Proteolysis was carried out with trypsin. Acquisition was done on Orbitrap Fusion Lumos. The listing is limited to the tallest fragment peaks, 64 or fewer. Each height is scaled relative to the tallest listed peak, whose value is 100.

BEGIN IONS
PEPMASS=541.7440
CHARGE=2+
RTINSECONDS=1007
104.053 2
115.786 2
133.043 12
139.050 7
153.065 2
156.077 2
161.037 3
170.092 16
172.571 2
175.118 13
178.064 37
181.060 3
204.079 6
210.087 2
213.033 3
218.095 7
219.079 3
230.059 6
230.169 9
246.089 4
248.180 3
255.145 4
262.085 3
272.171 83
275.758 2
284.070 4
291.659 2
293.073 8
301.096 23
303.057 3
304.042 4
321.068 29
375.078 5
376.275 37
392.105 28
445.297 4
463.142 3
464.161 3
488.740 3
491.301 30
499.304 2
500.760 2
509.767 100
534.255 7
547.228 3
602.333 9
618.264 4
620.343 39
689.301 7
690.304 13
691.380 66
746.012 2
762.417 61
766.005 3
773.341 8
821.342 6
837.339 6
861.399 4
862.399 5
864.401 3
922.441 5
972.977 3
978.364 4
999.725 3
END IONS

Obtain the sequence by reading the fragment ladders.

Precursor m/z = 541.7440, charge = 2+, neutral mass = 1081.473 Da.

y series | from C-terminus | start H2O + H+ (19.018):
y1 376.275: +357.257 = K(+229.16)
y2 491.301: +115.026 = D
y3 620.343: +129.042 = E
y4 691.380: +71.037 = A
y5 762.417: +71.037 = A
y6 922.441: +160.024 = C(+57.02)
MH+ minus the last y ion: 160.04 = C(+57.02)

The b series goes from the N-terminus, and its starting value is a proton (1.007):
b2 321.068: +320.061 = a mass that would fit C(+57.02) + C(+57.02)
b3 392.105: +71.037 = A
b4 463.142: +71.037 = A
Gap from the last b ion to MH+ - H2O: 601.33 = a gap of unknown composition

The peptide C(+57.02)C(+57.02)AAEDK(+229.16) is the match, with a theoretical mass of 1081.474 Da.

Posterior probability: 0.99
Annotated peaks:
133.043	a1
230.169	intact tag
293.073	a2
303.057	b2-H2O
321.068	b2
376.275	y1
392.105	b3
463.142	b4
491.301	y2
602.333	y3-H2O
620.343	y3
691.380	y4
762.417	y5
922.441	y6